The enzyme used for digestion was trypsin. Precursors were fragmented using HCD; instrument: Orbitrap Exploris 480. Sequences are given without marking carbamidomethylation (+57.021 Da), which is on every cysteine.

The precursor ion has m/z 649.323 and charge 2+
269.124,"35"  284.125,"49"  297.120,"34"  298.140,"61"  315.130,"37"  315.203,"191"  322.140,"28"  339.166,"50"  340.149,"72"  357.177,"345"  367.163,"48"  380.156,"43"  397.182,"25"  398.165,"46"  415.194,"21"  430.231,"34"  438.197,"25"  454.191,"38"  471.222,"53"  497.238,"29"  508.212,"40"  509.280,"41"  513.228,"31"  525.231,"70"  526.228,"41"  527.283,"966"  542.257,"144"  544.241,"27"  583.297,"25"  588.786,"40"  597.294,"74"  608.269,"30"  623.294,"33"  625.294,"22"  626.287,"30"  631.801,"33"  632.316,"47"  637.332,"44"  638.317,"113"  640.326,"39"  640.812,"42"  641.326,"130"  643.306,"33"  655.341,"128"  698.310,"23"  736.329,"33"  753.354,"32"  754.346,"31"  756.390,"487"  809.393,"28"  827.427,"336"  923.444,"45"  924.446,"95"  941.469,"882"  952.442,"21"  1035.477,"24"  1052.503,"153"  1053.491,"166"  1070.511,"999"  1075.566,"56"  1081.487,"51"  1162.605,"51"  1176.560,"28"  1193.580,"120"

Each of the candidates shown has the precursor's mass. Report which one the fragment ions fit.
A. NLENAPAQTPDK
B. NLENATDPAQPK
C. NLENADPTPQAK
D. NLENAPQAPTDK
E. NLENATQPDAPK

E, that is, NLENATQPDAPK.

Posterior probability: 0.99
Marked peaks: PDA internal at 284.125; ENA-18 internal at 297.120; ENA internal at 315.130; y3 at 315.203; b3-18 at 339.166; b3-17 at 340.149; b3 at 357.177; NATQ internal at 415.194; y4 at 430.231; b4-17 at 454.191; b4 at 471.222; b5-17 at 525.231; y5 at 527.283; b5 at 542.257; y11-18(2+) at 583.297; b6-18 at 625.294; y6-18 at 637.332; y6-17 at 638.317; prec-17(2+) at 640.812; b6 at 643.306; y6 at 655.341; b7-18 at 753.354; y7 at 756.390; y8 at 827.427; y9-17 at 924.446; y9 at 941.469; y10-18 at 1052.503; y10-17 at 1053.491; y10 at 1070.511